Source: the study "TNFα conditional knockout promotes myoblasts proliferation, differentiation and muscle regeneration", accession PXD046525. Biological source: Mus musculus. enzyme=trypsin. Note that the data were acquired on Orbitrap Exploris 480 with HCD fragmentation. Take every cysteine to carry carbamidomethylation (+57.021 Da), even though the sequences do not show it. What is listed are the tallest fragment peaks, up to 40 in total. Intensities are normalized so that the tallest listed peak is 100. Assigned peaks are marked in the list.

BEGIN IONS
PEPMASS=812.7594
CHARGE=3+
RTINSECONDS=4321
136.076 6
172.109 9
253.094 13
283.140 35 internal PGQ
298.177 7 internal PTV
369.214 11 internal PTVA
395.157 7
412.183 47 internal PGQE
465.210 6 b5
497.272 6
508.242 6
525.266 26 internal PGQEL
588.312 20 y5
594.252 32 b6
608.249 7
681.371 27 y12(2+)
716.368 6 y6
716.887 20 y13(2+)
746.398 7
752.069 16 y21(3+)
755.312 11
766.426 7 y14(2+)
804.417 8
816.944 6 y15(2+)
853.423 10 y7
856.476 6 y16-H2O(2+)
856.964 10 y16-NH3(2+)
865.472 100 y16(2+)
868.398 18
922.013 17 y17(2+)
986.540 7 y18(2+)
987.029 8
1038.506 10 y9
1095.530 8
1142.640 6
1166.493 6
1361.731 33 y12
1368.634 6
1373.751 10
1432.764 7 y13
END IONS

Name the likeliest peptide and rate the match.
1. [Gln->pyro-Glu]-QAPGQELPTVAPILNAHQPSTQR: 99%